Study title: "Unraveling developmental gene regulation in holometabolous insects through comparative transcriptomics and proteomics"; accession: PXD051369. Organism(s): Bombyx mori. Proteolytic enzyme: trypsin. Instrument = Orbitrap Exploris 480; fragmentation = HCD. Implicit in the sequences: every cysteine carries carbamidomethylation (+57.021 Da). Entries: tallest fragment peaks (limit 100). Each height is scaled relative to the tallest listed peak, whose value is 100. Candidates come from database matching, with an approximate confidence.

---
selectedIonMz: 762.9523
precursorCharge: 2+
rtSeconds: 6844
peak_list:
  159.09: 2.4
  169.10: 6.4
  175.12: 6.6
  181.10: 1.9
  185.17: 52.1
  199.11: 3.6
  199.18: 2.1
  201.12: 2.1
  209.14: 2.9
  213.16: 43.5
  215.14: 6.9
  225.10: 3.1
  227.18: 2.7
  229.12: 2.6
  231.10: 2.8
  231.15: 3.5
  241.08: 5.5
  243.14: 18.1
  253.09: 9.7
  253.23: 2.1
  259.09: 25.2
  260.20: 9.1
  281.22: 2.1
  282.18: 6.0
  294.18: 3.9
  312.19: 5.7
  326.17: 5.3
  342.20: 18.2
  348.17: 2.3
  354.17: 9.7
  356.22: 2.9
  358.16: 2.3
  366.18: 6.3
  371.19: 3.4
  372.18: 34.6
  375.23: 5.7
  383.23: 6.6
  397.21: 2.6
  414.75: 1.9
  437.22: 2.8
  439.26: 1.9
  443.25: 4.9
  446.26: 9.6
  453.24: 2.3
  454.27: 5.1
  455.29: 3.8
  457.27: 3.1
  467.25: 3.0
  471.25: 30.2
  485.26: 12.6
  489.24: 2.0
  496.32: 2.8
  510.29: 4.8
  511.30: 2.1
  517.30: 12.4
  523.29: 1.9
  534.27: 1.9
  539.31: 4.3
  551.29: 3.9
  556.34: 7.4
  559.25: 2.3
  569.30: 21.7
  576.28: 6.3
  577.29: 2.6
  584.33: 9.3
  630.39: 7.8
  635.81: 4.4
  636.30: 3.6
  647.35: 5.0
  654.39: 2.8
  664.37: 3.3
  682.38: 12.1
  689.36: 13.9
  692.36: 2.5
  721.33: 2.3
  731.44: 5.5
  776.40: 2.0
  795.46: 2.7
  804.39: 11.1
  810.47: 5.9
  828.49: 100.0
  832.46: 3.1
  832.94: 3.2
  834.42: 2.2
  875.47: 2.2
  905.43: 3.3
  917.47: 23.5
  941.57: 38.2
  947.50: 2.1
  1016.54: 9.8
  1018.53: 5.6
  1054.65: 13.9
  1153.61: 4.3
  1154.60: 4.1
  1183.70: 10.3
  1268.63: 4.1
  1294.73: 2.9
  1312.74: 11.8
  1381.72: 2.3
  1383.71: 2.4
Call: VLEEILPTLAADLK, near certain
Modified residues: none
Mass error: +5.9 ppm
Explained intensity: 69%
Bonds covered: 11 of 13
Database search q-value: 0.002
Precursor neutral mass: 1523.890 Da
Peptide ends: one end was not made by the enzyme
Order taken from the database: V1-L2, L13-K14
What each peak is: 260.20 is y2 +LK, 375.23 is y3 +D, 446.26 is y4 +A, 517.30 is y5 +A, 630.39 is y6 +L, 731.44 is y7 +T, 828.49 is y8 +P, 414.75 is y8(2+), 941.57 is y9 +L, 1054.65 is y10 +I, 1183.70 is y11 +E, 1312.74 is y12 +E, 213.16 is b2 +VL, 342.20 is b3 +E, 471.25 is b4 +E, 584.33 is b5 +I, 810.47 is y8-18, 1294.73 is y12-18, 453.24 is b4-18, 185.17 is a2, 443.25 is a4, 556.34 is a5, 181.10 is internal PT-18, 199.11 is internal PT, 199.18 is internal IL-28, 201.12 is internal DL-28, 215.14 is internal TL, 227.18 is internal IL, 229.12 is internal DL, 231.10 is internal EE-28, 241.08 is internal EE-18, 243.14 is internal LE, 259.09 is internal EE, 294.18 is internal LPT-18, 312.19 is internal LPT, 354.17 is internal LEE-18, 356.22 is internal EIL, 371.19 is internal LAAD, 372.18 is internal LEE, 383.23 is internal PTLA, 485.26 is internal LEEI, 569.30 is internal PTLAAD